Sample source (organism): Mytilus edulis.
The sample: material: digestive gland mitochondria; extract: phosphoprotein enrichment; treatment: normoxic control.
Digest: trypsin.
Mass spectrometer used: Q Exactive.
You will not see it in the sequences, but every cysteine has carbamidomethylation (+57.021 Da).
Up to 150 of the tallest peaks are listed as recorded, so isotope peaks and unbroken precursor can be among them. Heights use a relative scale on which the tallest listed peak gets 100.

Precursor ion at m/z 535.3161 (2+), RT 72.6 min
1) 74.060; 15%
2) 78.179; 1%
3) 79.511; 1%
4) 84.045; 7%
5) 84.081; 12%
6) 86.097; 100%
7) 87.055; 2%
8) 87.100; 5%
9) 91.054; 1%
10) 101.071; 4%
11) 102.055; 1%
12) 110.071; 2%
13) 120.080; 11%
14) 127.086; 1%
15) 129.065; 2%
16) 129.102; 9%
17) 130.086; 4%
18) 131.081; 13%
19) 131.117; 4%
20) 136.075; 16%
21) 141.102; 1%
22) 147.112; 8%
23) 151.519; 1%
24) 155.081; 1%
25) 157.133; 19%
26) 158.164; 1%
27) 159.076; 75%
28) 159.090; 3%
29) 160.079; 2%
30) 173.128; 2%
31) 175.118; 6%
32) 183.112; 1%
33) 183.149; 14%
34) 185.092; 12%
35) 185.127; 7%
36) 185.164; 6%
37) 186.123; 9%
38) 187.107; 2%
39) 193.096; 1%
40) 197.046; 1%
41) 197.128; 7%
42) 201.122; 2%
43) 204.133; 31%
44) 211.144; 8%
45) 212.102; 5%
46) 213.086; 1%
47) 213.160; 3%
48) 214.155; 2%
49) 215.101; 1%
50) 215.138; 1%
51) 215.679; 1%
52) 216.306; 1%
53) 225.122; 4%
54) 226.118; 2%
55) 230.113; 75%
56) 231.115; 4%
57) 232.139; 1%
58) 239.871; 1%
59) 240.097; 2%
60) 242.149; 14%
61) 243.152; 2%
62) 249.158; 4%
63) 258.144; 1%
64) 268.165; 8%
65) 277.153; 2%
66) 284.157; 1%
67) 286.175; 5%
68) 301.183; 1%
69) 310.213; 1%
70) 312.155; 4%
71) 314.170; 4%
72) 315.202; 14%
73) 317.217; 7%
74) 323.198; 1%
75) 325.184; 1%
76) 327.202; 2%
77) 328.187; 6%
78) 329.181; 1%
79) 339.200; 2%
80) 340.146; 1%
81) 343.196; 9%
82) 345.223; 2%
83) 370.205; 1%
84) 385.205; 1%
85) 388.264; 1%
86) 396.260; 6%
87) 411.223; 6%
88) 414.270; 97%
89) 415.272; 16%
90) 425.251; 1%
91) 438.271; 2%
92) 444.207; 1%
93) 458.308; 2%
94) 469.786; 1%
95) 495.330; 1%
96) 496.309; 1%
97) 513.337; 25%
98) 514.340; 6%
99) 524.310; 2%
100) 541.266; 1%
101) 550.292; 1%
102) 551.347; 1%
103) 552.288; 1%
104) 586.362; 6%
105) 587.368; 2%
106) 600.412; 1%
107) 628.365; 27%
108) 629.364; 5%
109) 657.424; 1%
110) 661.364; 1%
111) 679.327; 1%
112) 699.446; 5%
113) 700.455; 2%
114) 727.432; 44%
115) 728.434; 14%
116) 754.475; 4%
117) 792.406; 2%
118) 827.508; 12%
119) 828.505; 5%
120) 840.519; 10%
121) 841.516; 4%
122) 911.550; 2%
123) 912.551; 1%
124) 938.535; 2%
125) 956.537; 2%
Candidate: TGAIVDVPIGK
Certainty: 0.99
Alternatives: n/a
Mods: none | Elemental formula: C48H84N12O15 | Monoisotopic mass: 1068.6179 Da | Error: -0.2 ppm | Matched intensity: 81% | Cleavages seen: 9 of 10 | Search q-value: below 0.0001 | Measured neutral mass: 1068.618 Da | Order not fixed by the main ion series: T1-G2
Ion assignments:
| m/z | ion |
|---|---|
| 86.097 | imm. L/I |
| 414.270 | y4 |
| 230.113 | b3 |
| 159.076 | b2 |
| 727.432 | y7 |
| 204.133 | y2 |
| 628.365 | y6 |
| 513.337 | y5 |
| 157.133 | AI-CO internal |
| 415.272 | y4 isotope |
| 74.060 | a1 |
| 728.434 | y7 isotope |
| 315.202 | a4 |
| 183.149 | PI-CO internal |
| 242.149 | GAI internal |
| 131.081 | a2 |
| 84.081 | imm. K-NH3 |
| 840.519 | y8 |
| 129.102 | y1-H2O |
| 343.196 | b4 |
| 186.123 | y2-H2O |
| 211.144 | PI internal |
| 268.165 | PIG internal |
| 147.112 | y1 |
| 185.127 | AI internal |
| 197.128 | VP internal |
| 317.217 | y3 |
| 514.340 | y5 isotope |
| 185.164 | IV-CO internal |
| 396.260 | y4-H2O |
| 328.187 | IVD internal |
| 411.223 | VDVP internal |
| 212.102 | b3-H2O |
| 629.364 | y6 isotope |
| 87.100 | imm. L/I isotope |
| 231.115 | b3 isotope |
| 314.170 | VDV internal |
| 130.086 | y1-NH3 |
| 312.155 | DVP internal |
| 841.516 | y8 isotope |
| 101.071 | GA-CO internal |
| 213.160 | IV internal |
| 160.079 | b2 isotope |
| 129.065 | GA internal |
| 911.550 | y9 |
| 187.107 | y2-NH3 |
| 243.152 | GAI internal isotope |
| 912.551 | y9 isotope |
| 496.309 | y5-NH3 |
| 215.101 | VD internal |
| 325.184 | b4-H2O |
| 310.213 | VPI internal |